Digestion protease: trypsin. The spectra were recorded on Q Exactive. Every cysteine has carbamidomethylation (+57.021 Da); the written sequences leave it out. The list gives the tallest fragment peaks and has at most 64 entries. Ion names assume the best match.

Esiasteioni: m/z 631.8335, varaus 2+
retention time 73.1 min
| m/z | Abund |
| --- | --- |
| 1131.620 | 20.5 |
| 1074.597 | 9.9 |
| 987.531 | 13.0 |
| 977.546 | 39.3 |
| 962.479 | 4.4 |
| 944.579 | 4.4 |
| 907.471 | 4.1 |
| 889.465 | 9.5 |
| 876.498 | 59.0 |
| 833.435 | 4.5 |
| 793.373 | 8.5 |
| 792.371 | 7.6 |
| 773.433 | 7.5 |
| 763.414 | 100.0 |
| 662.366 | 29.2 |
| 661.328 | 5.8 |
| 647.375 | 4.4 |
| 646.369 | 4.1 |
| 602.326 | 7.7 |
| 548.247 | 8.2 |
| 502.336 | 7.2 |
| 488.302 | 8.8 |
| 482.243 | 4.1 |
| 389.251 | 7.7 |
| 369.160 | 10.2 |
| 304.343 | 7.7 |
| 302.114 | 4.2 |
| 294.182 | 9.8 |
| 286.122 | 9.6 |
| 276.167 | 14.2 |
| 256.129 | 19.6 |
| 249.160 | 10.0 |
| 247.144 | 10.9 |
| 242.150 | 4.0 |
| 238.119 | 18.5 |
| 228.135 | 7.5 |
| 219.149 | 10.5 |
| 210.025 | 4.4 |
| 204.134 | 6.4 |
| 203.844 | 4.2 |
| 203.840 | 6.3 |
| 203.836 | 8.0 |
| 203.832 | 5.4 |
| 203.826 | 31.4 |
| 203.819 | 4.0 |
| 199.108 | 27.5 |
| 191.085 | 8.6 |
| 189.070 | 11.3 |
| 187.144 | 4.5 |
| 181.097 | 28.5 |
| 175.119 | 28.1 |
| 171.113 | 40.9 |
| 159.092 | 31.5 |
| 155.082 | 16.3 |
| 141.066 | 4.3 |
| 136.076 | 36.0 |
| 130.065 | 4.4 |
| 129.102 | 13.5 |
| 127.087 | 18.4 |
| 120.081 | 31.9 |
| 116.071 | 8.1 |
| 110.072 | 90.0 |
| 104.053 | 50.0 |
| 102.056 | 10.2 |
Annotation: 175.119 y1 +R | 276.167 y2 +T | 389.251 y3 +I | 502.336 y4 +L | 662.366 y5 +C | 763.414 y6 +T | 876.498 y7 +L | 977.546 y8 +T | 1074.597 y9 +P | 1131.620 y10 +G | 189.070 b2 +MG | 286.122 b3 +P | 369.160 b4-H2O | 482.243 b5-H2O | 238.119 internal GPT-H2O | 256.129 internal GPT | 104.053 Imm-M
Peptide: MGPTLTCLITR, 99%
PTMs: only the fixed ones
Elemental formula: C53H95N15O16S2
Monoisotopic mass: 1261.6523 Da
Explained intensity: 42%
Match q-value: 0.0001
Neutral mass: 1261.652 Da
Order not shown by the fragments: none
Apparently also in the isolation window: RFDEIMHEADGIMVAR (3+), giving 548.247 b4 | 646.369 y6 | 661.328 b5 | 792.371 b6